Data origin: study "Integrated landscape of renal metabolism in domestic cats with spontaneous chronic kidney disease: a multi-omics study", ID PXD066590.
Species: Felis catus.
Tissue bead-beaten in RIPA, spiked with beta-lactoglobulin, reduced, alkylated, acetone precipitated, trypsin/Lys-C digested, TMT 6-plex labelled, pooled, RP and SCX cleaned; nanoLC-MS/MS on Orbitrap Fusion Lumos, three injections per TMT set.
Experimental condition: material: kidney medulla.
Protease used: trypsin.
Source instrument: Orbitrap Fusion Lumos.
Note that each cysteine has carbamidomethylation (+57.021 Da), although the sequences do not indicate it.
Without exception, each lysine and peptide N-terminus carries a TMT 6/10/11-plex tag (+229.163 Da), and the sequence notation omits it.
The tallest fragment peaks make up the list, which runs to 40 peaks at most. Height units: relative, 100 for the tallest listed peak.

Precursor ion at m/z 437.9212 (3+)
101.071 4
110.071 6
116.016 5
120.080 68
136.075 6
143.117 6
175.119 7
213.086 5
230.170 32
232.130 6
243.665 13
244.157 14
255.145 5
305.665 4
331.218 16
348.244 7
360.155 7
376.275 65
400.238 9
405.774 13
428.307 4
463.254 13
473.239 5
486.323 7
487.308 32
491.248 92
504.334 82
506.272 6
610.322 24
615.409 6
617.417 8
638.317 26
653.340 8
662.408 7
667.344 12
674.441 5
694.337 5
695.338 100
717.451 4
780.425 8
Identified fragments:
y1 +K 376.28
y2 +Q 504.33
y3 +I 617.42
y4 +G 674.44
b1 +T 331.22
b2 +C 491.25
b3 +F 638.32
b4 +G 695.34
y2-H2O 486.32
y2-NH3 487.31
y2-NH3^2 244.16
b2-H2O 473.24
a2 463.25
a3 610.32
a4 667.34
imm. Q 101.07
imm. F 120.08
cleaved tag 230.17
Matches:
  TCFGIQK (confidence 0.99)
Modifications: only the fixed ones
Formula: C53[13C]8H100N12[15N]2O15S
Bond coverage: 6 of 6
Protein: Sulfotransferase (LOC101091113, A0ABI7XJ22)
Protein's organism: Felis catus